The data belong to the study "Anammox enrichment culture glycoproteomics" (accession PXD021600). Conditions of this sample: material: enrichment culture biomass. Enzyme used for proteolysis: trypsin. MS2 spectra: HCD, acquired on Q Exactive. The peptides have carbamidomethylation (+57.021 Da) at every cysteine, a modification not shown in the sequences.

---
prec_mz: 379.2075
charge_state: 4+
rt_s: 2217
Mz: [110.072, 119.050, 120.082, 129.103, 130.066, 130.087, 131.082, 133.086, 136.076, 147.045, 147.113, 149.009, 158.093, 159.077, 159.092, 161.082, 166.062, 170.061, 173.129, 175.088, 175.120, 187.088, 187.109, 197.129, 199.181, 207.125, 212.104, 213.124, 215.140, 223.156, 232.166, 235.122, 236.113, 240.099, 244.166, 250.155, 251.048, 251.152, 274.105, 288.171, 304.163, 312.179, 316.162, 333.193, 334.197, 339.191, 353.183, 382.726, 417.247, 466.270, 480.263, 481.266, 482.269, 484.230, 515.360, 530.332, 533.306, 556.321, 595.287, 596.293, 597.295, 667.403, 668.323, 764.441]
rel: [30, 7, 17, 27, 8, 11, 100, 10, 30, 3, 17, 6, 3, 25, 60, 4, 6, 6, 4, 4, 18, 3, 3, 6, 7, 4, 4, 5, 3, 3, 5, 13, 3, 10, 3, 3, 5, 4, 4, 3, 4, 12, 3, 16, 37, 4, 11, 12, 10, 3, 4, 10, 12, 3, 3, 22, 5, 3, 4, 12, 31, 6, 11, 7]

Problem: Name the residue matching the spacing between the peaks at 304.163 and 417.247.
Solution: The separation is 113.084, consistent with leucine or isoleucine (L/I) at residue mass 113.084.

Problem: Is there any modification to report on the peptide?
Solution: No.

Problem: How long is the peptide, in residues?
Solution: 12 residues long.

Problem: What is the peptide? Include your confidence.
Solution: YKEETVPHLIER - 0.99

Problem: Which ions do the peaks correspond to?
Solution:
110.07: imm H
136.08: imm Y
158.09: y1-NH3
175.12: y1
304.16: y2
334.20: y5(2+)
382.73: y6(2+)
417.25: y3
484.23: b8-NH3(2+)
530.33: y4
764.44: y6

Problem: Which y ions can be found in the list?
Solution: y1, y2, y3, y4, y5 and y6.

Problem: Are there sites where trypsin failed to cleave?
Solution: Missed cleavages: 1; C-terminal to K2.